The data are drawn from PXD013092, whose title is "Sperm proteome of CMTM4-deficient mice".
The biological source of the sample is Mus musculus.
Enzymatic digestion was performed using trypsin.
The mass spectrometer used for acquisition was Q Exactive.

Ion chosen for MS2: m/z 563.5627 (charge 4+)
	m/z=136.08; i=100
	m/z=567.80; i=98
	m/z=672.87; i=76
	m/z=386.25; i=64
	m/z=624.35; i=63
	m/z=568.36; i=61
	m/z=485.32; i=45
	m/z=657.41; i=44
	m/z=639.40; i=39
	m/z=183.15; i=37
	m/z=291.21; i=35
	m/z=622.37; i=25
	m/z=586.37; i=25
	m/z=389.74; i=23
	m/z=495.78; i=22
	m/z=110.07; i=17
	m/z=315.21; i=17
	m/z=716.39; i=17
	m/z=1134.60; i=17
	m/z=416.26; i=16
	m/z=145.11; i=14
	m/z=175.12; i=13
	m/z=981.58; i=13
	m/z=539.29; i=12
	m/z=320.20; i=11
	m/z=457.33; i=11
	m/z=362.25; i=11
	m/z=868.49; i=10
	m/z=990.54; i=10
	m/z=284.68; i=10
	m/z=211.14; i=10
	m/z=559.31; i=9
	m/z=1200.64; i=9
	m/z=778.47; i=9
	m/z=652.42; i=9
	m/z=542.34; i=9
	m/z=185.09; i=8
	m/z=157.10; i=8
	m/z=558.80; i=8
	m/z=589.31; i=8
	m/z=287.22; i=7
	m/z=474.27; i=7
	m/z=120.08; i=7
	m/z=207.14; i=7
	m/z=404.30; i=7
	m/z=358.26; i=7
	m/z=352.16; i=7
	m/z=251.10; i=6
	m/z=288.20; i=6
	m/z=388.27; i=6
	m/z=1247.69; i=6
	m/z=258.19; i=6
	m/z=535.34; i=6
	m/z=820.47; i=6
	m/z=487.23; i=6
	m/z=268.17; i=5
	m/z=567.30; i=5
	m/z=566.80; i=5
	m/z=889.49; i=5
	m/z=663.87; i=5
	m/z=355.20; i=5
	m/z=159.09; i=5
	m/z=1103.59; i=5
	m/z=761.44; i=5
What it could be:
- [iTRAQ4plex]-GIAVTAYSPLGSPDRPYAK[iTRAQ4plex] (0.99)
Modified residues: an iTRAQ 4-plex tag on the N-terminus and an iTRAQ 4-plex tag on K19
Monoisotopic mass: 2250.2252 Da
Mass error: -1.6 ppm
Matched intensity: 81%
Backbone bonds with an ion: 15 of 18
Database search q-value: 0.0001
Protein: Aldo-keto reductase family 1 member B7 (Akr1b7, P21300)
Location: 204-222
Observed mass: 2250.222 Da
Residues the ladder does not order: G1-I2, P13-D14, P16-Y17
Fragment ions: 136.08 -> imm Y, 145.11 -> tag ion, 157.10 -> SP-28 internal, 183.15 -> PL-28 internal, 185.09 -> SP internal, 211.14 -> PL internal, 251.10 -> YS internal, 268.17 -> PLG internal, 287.22 -> a2, 291.21 -> y1, 315.21 -> b2, 355.20 -> SPLG internal, 358.26 -> a3, 362.25 -> y2, 386.25 -> b3, 389.74 -> y5^2, 457.33 -> a4, 485.32 -> b4, 495.78 -> y7^2, 539.29 -> y8^2, 558.80 -> y9-18^2, 559.31 -> precursor-17^4, 567.80 -> y9^2, 568.36 -> b5-18, 586.37 -> b5, 622.37 -> y4, 624.35 -> y10^2, 639.40 -> b6-18, 657.41 -> b6, 663.87 -> y11-18^2, 672.87 -> y11^2, 716.39 -> y12^2, 761.44 -> y5-17, 778.47 -> y5, 820.47 -> b7, 889.49 -> b8-18, 1134.60 -> y9, 1247.69 -> y10